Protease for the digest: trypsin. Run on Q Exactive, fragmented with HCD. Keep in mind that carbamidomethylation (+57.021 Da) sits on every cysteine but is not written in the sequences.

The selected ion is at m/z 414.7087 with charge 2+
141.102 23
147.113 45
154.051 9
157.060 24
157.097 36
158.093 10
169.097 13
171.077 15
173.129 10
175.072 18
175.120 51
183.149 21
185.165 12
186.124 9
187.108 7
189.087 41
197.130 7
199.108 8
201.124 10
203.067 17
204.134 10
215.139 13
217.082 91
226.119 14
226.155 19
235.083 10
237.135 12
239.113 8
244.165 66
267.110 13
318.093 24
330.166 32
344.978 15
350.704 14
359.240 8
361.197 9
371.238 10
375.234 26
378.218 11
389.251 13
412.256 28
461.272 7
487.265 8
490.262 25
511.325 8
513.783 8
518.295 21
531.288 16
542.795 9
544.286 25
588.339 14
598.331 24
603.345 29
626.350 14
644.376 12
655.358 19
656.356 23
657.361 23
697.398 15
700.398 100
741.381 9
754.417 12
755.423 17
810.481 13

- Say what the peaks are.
  - y2, 244.165
- y1, 147.113
- y4, 412.256
- b3, 318.093
- y2-H2O, 226.155
- a2, 175.072
- b2, 203.067
- y6, 626.350
- y7, 741.381
- y5, 511.325

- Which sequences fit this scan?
  SDDVPAPK (confidence 99%)

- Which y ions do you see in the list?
  y1, y2, y4, y5, y6 and y7.

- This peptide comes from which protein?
  Fibronectin (Fn1, P04937), residues 903 to 910.

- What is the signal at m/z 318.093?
  The identity of the m/z 318.093 peak is b3: the first 3 residues (SDD), charge 1+.